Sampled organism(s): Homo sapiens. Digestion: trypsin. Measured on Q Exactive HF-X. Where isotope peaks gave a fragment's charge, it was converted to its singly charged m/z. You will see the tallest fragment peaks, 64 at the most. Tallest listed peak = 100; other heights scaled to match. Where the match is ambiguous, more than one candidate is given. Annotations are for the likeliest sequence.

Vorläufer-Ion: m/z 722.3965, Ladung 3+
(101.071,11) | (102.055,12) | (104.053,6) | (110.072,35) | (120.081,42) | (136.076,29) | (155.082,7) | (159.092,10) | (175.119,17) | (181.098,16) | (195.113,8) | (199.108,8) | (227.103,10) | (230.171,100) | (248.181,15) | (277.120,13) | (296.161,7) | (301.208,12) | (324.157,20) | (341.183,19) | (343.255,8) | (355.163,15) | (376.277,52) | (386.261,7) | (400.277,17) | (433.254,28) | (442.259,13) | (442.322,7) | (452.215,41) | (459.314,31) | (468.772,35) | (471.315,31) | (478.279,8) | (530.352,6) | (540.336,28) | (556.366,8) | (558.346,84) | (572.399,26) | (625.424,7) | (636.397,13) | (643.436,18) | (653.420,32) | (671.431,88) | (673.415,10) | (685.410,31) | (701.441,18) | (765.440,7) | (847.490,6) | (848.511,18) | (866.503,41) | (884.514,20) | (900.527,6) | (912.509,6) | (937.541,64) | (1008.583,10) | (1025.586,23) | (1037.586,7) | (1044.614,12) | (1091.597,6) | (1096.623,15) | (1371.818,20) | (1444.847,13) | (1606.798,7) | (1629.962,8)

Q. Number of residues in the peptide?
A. 15 residues.

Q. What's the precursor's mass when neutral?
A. With 1.00728 as the proton mass, (m/z − 1.00728) × 3 = 2164.168 Da.

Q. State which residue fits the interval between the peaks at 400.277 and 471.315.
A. A difference of 71.038 is observed; it matches alanine (A), residue mass 71.037.

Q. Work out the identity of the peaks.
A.
* 376.277 = y1 +K[TMT6plex]
* 636.397 = y3 +LM[Oxidation]
* 765.440 = y4 +E
* 912.509 = y5 +F
* 301.208 = b1 +[TMT6plex]-A
* 400.277 = b2 +V
* 471.315 = b3 +A
* 558.346 = b4 +S
* 671.431 = b5 +L
* 459.314 = y2-CH4SO
* 572.399 = y3-CH4SO
* 701.441 = y4-CH4SO
* 848.511 = y5-CH4SO
* 540.336 = b4-H2O
* 653.420 = b5-H2O
* 530.352 = a4
* 643.436 = a5
* 324.157 = int. PPE
* 355.163 = int. PEQ
* 452.215 = int. PPEQ
* 101.071 = Q immonium
* 102.055 = E immonium
* 104.053 = M immonium
* 120.081 = F immonium
* 230.171 = intact tag

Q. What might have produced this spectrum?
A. [TMT6plex]-AVASLPPEQMFELM[Oxidation]K[TMT6plex]
Confidence: 99%
Alternatives: none

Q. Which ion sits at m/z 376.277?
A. The peak at m/z 376.277 comes from y1, that is, the last residue (K), charge 1+.